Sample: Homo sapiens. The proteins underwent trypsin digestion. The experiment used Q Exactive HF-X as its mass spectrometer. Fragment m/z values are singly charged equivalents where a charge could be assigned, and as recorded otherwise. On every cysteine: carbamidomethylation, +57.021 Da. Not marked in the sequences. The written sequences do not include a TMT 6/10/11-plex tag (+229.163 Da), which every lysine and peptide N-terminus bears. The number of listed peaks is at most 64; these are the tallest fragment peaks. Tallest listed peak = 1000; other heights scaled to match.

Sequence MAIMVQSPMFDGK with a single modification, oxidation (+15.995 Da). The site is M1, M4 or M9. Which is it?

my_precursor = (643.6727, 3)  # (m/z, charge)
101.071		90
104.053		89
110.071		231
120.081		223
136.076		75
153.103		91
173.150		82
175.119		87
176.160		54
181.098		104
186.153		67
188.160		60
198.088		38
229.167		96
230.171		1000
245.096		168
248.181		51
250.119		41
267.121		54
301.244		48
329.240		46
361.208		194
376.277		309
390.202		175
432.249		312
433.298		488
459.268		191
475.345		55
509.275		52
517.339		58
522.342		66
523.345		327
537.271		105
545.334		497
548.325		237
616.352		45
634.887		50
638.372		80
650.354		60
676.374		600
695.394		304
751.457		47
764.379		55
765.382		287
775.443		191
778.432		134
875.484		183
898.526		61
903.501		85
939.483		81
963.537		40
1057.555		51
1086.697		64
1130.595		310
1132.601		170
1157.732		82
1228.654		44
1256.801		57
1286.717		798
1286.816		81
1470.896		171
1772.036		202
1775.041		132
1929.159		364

Placement on M9 fits b4 at 676.374, b5 at 775.443 and b6 at 903.501; placement on M4 does not. On the basis of b2 at 432.249, b3 at 545.334 and b4 at 676.374, the site that fits is M9, not M1. Answer: M9 (MAIMVQSPM[Oxidation]FDGK).

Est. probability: 0.99
Peak assignments: 101.071 = immonium Q | 104.053 = immonium M | 120.081 = immonium F | 230.171 = cleaved tag | 361.208 = b1 | 376.277 = y1 | 432.249 = b2 | 433.298 = y2 | 517.339 = a3 | 545.334 = b3 | 548.325 = y3 | 676.374 = b4 | 695.394 = y4 | 775.443 = b5 | 778.432 = y5-CH4SO | 875.484 = y6-CH4SO | 903.501 = b6 | 939.483 = y6